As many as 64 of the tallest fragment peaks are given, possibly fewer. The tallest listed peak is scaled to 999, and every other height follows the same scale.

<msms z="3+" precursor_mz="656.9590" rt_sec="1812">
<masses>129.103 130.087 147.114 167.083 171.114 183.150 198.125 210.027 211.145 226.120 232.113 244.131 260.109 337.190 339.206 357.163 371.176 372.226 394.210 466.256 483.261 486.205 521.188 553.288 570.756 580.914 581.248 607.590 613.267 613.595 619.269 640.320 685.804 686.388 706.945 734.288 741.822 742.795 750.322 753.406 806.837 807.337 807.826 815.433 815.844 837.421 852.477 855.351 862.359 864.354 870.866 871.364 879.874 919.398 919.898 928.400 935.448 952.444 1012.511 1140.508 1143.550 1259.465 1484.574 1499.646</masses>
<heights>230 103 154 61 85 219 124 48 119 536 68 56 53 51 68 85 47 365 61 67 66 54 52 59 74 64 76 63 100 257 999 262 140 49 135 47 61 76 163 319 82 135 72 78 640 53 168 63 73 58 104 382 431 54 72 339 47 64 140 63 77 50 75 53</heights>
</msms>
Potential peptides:
- LPQMETEGMDEGKEPQK + a sodium ion in place of a proton (+21.982 Da) (site open), 90%
Precursor neutral mass: 1967.855 Da
Labelled peaks: {"y1-H2O": 129.103, "y1-NH3": 130.087, "y1": 147.114, "a2": 183.150, "internal PQ-CO": 198.125, "b2": 211.145, "internal PQ": 226.120, "internal QM-CO": 232.113, "internal QM": 260.109, "b3": 339.206, "internal PQM": 357.163, "y3": 372.226, "y4-H2O": 483.261, "internal PQME": 486.205, "y10++": 570.756, "y16+++": 619.269, "y12++": 685.804, "y6": 686.388, "y13++": 750.322, "y14-H2O++": 806.837, "y14-NH3++": 807.337, "y7": 815.433, "y14++": 815.844, "y15-H2O++": 870.866, "y15-NH3++": 871.364, "y15++": 879.874, "y16-H2O++": 919.398, "y16-NH3++": 919.898, "y16++": 928.400, "y8": 952.444, "y10": 1140.508, "y13": 1499.646}

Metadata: The proteins were cleaved with trypsin. The instrument was Orbitrap Exploris 480, and the fragmentation method was HCD.